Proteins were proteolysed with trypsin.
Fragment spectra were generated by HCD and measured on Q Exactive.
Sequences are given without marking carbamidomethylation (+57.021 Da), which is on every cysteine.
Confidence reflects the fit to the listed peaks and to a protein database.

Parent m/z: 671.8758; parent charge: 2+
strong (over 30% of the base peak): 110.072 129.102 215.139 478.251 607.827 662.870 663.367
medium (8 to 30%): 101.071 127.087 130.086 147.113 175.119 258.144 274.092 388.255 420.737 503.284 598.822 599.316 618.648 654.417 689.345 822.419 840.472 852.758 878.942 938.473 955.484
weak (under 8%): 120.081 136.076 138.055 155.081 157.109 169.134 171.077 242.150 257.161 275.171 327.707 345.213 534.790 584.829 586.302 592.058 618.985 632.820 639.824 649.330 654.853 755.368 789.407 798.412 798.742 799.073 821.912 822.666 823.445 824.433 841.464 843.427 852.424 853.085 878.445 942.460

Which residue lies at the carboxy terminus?
K (lysine).

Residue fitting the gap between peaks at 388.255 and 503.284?
They sit 115.029 apart, and that matches aspartate (D) (residue mass 115.027).

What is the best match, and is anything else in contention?
RLLRDADDLQK - 99%

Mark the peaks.
101.071 is imm. Q, 129.102 is y1-18, 130.086 is y1-17, 147.113 is y1, 242.150 is int LQ, 257.161 is y2-18, 258.144 is y2-17, 275.171 is y2, 327.707 is b5^2, 388.255 is y3, 420.737 is b7^2, 478.251 is b8^2, 503.284 is y4, 534.790 is b9^2, 584.829 is y10-18^2, 598.822 is b10^2, 662.870 is parent-18^2, 663.367 is parent-17^2, 689.345 is y6, 823.445 is b7-17, 840.472 is b7, 938.473 is b8-17, 942.460 is y8-18, 955.484 is b8

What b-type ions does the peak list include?
b5, b7, b8, b9 and b10.

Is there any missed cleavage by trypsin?
Missed sites: 2, after R1 and R4.

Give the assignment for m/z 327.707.
m/z 327.707 is assigned as b5^2, that is, the first 5 residues (RLLRD), charge 2+.

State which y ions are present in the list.
y1, y2, y3, y4 and y6.